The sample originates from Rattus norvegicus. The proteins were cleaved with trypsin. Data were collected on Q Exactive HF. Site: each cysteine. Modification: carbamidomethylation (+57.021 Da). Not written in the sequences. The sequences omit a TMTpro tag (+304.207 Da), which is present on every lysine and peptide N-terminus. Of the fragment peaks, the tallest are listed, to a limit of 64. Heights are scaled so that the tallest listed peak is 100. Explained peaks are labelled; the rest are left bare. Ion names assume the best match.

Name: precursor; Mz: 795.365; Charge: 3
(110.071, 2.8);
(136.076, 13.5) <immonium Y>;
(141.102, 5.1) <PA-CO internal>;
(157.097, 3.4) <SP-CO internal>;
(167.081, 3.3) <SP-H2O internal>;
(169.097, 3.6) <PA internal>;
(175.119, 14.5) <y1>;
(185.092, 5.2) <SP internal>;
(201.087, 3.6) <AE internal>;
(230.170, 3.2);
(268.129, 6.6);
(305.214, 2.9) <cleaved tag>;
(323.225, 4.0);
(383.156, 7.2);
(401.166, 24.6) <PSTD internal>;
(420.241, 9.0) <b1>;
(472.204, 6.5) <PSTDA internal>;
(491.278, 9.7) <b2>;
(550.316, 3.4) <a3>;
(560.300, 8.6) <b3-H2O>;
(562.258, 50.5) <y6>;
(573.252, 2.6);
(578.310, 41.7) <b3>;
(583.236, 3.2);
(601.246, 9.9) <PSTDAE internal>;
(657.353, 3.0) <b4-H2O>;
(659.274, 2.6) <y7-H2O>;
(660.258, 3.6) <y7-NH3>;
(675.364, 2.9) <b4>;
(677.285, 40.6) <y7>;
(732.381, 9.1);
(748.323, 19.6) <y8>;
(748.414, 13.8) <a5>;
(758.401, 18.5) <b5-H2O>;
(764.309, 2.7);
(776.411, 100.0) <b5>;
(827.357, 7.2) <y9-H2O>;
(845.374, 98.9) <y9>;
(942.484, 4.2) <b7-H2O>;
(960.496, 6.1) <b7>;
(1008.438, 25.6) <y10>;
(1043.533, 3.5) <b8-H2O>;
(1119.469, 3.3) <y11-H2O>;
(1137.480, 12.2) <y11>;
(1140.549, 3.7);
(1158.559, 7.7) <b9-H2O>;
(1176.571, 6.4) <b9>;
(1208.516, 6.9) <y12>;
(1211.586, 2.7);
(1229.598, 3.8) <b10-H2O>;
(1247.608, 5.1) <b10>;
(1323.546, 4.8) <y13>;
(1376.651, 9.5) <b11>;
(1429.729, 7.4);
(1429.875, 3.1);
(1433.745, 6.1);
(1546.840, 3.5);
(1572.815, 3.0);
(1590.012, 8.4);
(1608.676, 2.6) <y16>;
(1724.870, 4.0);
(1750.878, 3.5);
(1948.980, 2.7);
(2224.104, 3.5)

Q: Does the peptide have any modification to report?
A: Yes, specifically deamidation on N15.

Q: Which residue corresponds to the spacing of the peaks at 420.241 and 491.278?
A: A gap of 71.037 fits alanine (A), residue mass 71.037.

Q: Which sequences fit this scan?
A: DASPTPSTDAEYPAN[Deamidated]GSGADR, 99%

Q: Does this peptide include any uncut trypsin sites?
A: The peptide contains none.